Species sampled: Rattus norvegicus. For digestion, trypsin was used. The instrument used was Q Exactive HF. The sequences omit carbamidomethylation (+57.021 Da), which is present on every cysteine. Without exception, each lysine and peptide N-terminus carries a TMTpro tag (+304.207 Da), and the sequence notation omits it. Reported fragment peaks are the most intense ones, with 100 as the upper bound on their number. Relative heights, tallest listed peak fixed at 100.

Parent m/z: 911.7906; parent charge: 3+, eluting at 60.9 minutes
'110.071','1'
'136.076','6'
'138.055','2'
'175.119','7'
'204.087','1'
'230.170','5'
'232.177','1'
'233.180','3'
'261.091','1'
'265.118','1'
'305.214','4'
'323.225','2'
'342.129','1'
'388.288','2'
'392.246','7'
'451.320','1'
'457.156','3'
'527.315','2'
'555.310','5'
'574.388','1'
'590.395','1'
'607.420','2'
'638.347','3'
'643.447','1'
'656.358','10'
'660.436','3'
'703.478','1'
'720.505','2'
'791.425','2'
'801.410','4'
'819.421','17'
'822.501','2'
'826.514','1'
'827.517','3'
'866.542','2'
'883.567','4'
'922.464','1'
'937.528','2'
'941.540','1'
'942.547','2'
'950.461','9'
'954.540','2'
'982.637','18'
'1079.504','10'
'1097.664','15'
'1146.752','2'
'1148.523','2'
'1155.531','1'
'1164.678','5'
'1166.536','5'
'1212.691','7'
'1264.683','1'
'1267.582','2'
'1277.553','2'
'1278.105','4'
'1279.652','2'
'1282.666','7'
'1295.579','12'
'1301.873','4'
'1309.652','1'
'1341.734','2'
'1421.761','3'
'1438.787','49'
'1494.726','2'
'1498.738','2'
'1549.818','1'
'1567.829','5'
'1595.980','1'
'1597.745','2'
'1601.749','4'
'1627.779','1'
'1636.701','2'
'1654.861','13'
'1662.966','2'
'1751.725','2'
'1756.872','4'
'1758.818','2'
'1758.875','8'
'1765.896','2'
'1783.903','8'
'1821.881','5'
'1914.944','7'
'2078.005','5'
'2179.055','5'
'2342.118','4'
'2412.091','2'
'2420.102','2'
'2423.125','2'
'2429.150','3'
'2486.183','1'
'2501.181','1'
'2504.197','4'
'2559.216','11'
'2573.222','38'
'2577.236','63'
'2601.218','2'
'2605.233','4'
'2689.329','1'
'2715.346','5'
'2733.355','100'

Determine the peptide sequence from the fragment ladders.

The neutral mass calculated from the precursor m/z 911.7906 and charge 3+ is 2732.350 Da.

y series, reading in from the C-terminus, initial value water plus a proton (19.018):
y1 175.119: +156.101 = R
y2 607.420: +432.301 = K(+304.21)
y3 720.505: +113.085 = L/I
y4 883.567: +163.062 = Y
y5 982.637: +99.070 = V
y6 1097.664: +115.027 = D
y7 1212.691: +115.027 = D
y8 1341.734: +129.043 = E
y9 1438.787: +97.053 = P
y10 1567.829: +129.042 = E
y11 1654.861: +87.032 = S
y12 1783.903: +129.042 = E
y13 1914.944: +131.041 = M
y14 2078.005: +163.061 = Y
y15 2179.055: +101.050 = T
y16 2342.118: +163.063 = Y
The last y ion falls 391.24 short of MH+, which corresponds to S with the terminal +304.21

b series, N-terminal residue first, counted from a proton (1.007):
b1 392.246: +391.239 = S with the terminal +304.21
b2 555.310: +163.064 = Y
b3 656.358: +101.048 = T
b4 819.421: +163.063 = Y
b5 950.461: +131.040 = M
b6 1079.504: +129.043 = E
b7 1166.536: +87.032 = S
b8 1295.579: +129.043 = E
b? 1636.701: +341.122 = a gap, not read here
b? 1751.725: +115.024 = D

SYTYMESEPEDDVYLKR, calculated mass 2732.350 Da, is the peptide that was matched. These steps cannot tell L from I.

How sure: 99%
Labelled peaks:
* 2733.355 = parent
* 1438.787 = y9
* 982.637 = y5
* 819.421 = b4
* 1097.664 = y6
* 1654.861 = y11
* 1295.579 = b8
* 1079.504 = b6
* 656.358 = b3
* 950.461 = b5
* 1783.903 = y12
* 1914.944 = y13
* 175.119 = y1
* 1212.691 = y7
* 392.246 = b1
* 136.076 = imm(Y)
* 1567.829 = y10
* 2179.055 = y15
* 2078.005 = y14
* 1166.536 = b7
* 555.310 = b2
* 883.567 = y4
* 305.214 = whole tag
* 801.410 = b4-H2O
* 2342.118 = y16
* 1421.761 = y9-NH3
* 457.156 = int(PEDD)
* 638.347 = b3-H2O
* 791.425 = a4
* 607.420 = y2
* 1267.582 = a8
* 1751.725 = b12
* 1636.701 = b11
* 720.505 = y3
* 1765.896 = y12-H2O
* 1341.734 = y8
* 866.542 = y4-NH3
* 1148.523 = b7-H2O
* 527.315 = a2
* 590.395 = y2-NH3
* 703.478 = y3-NH3
* 1549.818 = y10-H2O
* 922.464 = a5
* 261.091 = int(ME)
* 342.129 = int(PED)
* 265.118 = int(YT)